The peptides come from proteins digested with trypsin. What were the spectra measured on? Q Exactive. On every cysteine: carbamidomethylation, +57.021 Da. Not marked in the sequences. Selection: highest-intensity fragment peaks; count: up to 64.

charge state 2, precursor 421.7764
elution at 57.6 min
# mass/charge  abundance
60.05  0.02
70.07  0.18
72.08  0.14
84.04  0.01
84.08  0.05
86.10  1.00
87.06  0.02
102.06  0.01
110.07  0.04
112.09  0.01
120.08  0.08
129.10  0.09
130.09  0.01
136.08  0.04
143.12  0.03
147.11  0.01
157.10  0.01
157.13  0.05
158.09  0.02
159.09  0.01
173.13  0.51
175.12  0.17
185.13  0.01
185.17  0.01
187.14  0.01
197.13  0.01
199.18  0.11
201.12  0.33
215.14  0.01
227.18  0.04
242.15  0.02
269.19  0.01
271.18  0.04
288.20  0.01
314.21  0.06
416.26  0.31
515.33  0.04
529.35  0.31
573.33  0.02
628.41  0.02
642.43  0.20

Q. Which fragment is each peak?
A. 60.05 [a1], 86.10 [Imm-L/I], 112.09 [Imm-R-NH3], 157.13 [int. AI-CO], 158.09 [y1-NH3], 173.13 [a2], 175.12 [y1], 185.13 [int. AI], 199.18 [int. LI-CO], 201.12 [b2], 227.18 [int. LI], 242.15 [int. LGA], 271.18 [y2-NH3], 288.20 [y2], 314.21 [b3], 416.26 [y4], 529.35 [y5], 642.43 [y6]

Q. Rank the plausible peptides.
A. SLILGAIR (confidence 99%)

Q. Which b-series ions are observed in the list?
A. b2 and b3.

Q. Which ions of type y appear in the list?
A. y1, y2, y4, y5 and y6.

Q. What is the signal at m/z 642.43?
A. The signal at m/z 642.43 is annotated y6: the last 6 residues (ILGAIR), charge 1+.